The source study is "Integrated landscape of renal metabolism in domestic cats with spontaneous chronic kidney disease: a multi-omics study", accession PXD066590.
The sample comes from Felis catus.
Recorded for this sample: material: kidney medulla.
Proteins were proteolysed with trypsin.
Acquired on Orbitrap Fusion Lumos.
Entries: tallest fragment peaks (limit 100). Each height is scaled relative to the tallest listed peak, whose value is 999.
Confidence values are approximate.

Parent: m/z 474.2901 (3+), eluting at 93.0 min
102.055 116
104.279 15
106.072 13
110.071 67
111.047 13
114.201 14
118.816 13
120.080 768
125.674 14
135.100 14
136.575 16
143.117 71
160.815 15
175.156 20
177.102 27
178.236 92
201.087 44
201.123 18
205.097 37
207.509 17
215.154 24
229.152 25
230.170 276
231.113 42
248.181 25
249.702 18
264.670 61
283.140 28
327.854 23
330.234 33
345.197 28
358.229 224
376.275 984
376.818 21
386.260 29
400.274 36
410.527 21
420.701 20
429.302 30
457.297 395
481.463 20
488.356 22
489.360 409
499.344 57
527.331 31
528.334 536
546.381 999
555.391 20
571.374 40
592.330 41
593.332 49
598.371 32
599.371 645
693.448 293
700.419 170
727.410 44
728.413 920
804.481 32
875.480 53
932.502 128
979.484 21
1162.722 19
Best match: [TMT6plex]-QVAAEFGLK[TMT6plex]
How sure: confident
Modified residues: a TMT 6/10/11-plex tag on the N-terminus and a TMT 6/10/11-plex tag on K9
Monoisotopic mass: 1419.8491 Da
Mass error: -0.5 ppm
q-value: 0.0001
Precursor neutral mass: 1419.848 Da
What each peak is:
376.28 y1
489.36 y2
546.38 y3
693.45 y4
358.23 b1
457.30 b2
528.33 b3
599.37 b4
728.41 b5
875.48 b6
932.50 b7
804.48 y5-H2O
330.23 a1
429.30 a2
571.37 a4
700.42 a5
177.10 internal-FG-CO
201.09 internal-AE
205.10 internal-FG
102.06 immonium E
120.08 immonium F
230.17 cleaved tag